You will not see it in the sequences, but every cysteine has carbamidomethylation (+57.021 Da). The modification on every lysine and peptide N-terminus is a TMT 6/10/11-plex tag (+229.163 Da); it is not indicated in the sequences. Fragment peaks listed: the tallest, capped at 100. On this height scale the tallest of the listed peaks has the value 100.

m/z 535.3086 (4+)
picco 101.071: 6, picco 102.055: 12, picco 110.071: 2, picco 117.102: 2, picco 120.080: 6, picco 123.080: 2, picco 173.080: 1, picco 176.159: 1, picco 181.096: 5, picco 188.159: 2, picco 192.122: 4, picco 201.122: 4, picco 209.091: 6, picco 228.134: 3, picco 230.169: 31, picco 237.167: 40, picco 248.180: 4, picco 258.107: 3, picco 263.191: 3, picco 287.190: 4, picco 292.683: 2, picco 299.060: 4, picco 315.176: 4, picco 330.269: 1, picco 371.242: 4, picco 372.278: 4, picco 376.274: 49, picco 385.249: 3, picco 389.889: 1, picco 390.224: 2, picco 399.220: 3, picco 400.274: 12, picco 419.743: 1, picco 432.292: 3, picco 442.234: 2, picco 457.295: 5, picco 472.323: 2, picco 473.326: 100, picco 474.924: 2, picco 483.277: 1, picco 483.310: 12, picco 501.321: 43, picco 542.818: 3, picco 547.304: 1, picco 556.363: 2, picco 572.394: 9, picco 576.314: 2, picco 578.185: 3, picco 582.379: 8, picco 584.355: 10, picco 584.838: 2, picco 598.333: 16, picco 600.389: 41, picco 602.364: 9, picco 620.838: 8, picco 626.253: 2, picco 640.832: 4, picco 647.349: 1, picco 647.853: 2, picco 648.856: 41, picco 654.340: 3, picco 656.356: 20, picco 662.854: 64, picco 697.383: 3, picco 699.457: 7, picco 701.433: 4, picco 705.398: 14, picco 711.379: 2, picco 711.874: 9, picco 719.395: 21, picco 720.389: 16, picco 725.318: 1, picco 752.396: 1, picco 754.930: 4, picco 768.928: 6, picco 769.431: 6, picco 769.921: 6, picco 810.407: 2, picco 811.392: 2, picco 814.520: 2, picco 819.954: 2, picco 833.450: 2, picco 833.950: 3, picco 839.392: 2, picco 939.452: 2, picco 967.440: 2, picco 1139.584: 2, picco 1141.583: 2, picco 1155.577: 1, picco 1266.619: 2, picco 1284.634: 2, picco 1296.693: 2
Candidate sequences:
#1 GLTVVQAFQELVEPK and a sodium ion in place of a proton (+21.982 Da), position not fixed by the fragments (0.90)
Taxon: Mus musculus; Precursor neutral mass: 2137.205 Da
Peak identities: Q immonium at 101.07, E immonium at 102.06, F immonium at 120.08, TV internal at 201.12, VQ internal at 228.13, intact tag at 230.17, y2 2+ at 237.17, b1 at 287.19, y3-H2O 2+ at 292.68, a2 at 372.28, y1 at 376.27, b2 at 400.27, y2 at 473.33, y6 2+ at 483.28, b3-H2O at 483.31, b3 at 501.32, y7 2+ at 547.30, a4 at 572.39, b4-H2O at 582.38, y3-H2O at 584.36, b4 at 600.39, y3 at 602.36, y8 2+ at 620.84, y9-H2O 2+ at 647.35, y9 2+ at 656.36, b5 at 699.46, y4 at 701.43, y10-H2O 2+ at 711.38, y10-NH3 2+ at 711.87, y10 2+ at 720.39, y11 2+ at 769.92, y5 at 814.52

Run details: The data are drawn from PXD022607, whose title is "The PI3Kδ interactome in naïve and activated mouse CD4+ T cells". Material from Mus musculus was analysed. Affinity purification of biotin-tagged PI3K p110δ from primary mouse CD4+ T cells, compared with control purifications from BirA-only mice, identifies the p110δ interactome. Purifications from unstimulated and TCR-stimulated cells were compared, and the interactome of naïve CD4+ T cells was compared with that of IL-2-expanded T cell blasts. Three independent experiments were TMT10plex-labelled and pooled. Experimental condition: material: CD4+ T cell blasts; extract: streptavidin affinity purification; mixed: p110δ-AviTag vs control pull-down, unstimulated vs TCR-stimulated. Proteins were cut into peptides with trypsin. How were the spectra acquired? On Q Exactive Plus, using HCD.